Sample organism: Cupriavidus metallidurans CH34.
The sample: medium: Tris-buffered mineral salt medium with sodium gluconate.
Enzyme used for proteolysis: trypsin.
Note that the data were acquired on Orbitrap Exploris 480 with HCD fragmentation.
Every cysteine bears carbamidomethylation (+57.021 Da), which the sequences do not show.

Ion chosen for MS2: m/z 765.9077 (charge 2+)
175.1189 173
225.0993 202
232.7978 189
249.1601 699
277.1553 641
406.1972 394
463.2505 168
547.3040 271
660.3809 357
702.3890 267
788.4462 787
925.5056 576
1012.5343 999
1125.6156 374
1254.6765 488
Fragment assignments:
- y1 +R, 175.1189
- y4 +LQM, 547.3040
- y5 +I, 660.3809
- y6 +Q, 788.4462
- y7 +H, 925.5056
- y7++, 463.2505
- y8 +S, 1012.5343
- y9 +L, 1125.6156
- y10 +E, 1254.6765
- b2 +LY, 277.1553
- b3 +E, 406.1972
- a2, 249.1601
- SH internal, 225.0993
Proposed sequence: LYELSHQILQMR 99%
Explained intensity: 93%
Bond coverage: 8 of 11
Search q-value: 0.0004
Protein match: Carboxypeptidase G2 (CPDG2) (Rmet_0024, Q1LSG6)
Neutral mass: 1529.801 Da